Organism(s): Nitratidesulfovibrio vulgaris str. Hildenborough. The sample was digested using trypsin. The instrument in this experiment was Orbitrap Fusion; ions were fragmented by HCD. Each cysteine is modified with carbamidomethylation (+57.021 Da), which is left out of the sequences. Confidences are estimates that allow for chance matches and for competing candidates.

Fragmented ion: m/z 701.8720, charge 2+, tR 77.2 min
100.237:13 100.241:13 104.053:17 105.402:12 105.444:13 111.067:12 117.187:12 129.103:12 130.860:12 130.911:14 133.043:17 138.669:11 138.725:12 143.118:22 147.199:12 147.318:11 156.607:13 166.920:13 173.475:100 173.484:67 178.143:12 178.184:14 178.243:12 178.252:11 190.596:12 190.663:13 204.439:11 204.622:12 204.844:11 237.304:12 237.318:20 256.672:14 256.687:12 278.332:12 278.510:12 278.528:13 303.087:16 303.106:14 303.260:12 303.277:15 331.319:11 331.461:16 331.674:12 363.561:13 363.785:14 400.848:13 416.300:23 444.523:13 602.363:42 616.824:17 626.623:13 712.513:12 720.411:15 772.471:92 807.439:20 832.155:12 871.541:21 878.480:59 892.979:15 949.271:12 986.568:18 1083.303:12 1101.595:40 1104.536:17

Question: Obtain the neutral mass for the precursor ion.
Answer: Multiplying (m/z − 1.00728) by 2 gives a neutral mass of 1401.729 Da.

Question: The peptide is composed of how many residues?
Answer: Its length is 13 residues.

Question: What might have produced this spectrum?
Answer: {"GLMDDVAVADIRK": "99%"}

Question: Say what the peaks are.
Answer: 416.300 -> y3, 602.363 -> y5, 772.471 -> y7, 871.541 -> y8, 986.568 -> y9, 1101.595 -> y10, 616.824 -> y11^2, 129.103 -> y1-H2O, 143.118 -> a2, 104.053 -> M immonium

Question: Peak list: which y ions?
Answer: y3, y5, y7, y8, y9, y10 and y11.

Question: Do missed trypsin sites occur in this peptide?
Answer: Count: 1. Location: after R12.